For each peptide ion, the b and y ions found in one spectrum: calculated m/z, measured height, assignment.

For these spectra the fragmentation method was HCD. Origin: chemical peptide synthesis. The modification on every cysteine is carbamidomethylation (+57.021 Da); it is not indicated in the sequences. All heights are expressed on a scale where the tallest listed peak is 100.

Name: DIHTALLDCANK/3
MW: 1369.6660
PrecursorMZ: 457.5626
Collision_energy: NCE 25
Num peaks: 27
131.081 1 y2^2+
147.113 4 y1
229.118 9 b2
246.615 4 y4^2+
261.156 8 y2
269.635 1 b5^2+
304.129 10 y5^2+
326.177 3 b6^2+
332.193 14 y3
360.671 13 y6^2+
366.177 5 b3
382.719 2 b7^2+
417.213 1 y7^2+
440.232 2 b8^2+
467.225 7 b4
492.223 33 y4
520.247 24 b9^2+
538.262 50 b5
571.785 2 y10^2+
607.250 100 y5
651.346 88 b6
720.334 25 y6
764.430 6 b7
833.419 1 y7
879.457 3 b8
904.456 1 y8
1039.488 1 b9

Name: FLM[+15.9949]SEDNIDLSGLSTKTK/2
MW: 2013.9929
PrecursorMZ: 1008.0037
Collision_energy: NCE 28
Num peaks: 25
147.113 11 y1
248.160 19 y2
261.160 34 b2
376.255 19 y3
408.195 36 b3
477.303 12 y4
495.227 12 b4
564.335 42 y5
677.419 16 y6
734.441 36 y7
739.297 14 b6
804.410 11 y15^2+
821.473 60 y8
853.340 14 b7
877.927 77 y16^2+
934.557 47 y9
966.424 18 b8
1049.584 100 y10
1081.451 18 b9
1162.668 32 y11
1276.711 57 y12
1391.738 52 y13
1520.780 18 y14
1607.812 79 y15
1754.848 12 y16

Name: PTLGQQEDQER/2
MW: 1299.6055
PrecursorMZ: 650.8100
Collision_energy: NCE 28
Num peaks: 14
175.119 19 y1
199.108 59 b2
312.192 9 b3
432.220 27 y3
547.247 13 y4
551.760 40 y9^2+
602.284 20 y10^2+
676.290 30 y5
804.348 50 y6
869.400 32 b8
932.407 19 y7
989.428 100 y8
1102.512 61 y9
1203.560 32 y10

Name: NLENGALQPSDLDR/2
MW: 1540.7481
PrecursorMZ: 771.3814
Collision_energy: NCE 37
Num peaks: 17
175.119 43 y1
228.134 31 b2
290.146 5 y2
357.177 17 b3
403.230 39 y3
471.220 1 b4
518.257 4 y4
528.241 9 b5
599.278 3 b6
605.289 6 y5
702.342 100 y6
712.362 1 b7
943.484 33 y8
1014.521 10 y9
1071.543 21 y10
1185.586 26 y11
1314.628 12 y12

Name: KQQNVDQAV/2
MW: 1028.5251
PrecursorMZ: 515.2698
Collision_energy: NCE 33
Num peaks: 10
118.086 100 y1
189.123 86 y2
299.669 16 b5^2+
357.182 29 b6^2+
385.219 27 b3
499.262 25 b4
598.331 74 b5
713.358 96 b6
841.416 81 b7
912.453 24 b8

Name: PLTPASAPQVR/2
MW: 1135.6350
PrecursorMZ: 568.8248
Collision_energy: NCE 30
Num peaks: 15
175.119 8 y1
211.144 67 b2
312.192 76 b3
364.706 1 y7^2+
413.233 37 y8^2+
463.756 38 y9^2+
480.282 1 b5
499.299 13 y4
567.314 2 b6
570.336 6 y5
657.368 12 y6
728.405 11 y7
825.458 100 y8
926.505 27 y9
1039.589 3 y10

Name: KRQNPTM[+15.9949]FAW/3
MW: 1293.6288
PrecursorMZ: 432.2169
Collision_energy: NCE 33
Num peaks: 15
205.097 100 y1
264.156 2 b4^2+
276.134 9 y2
285.203 3 b2
312.682 2 b5^2+
363.206 32 b6^2+
413.262 3 b3
436.724 84 b7^2+
510.258 40 b8^2+
527.305 25 b4
545.777 10 b9^2+
624.358 3 b5
725.405 6 b6
872.441 13 b7
1019.509 1 b8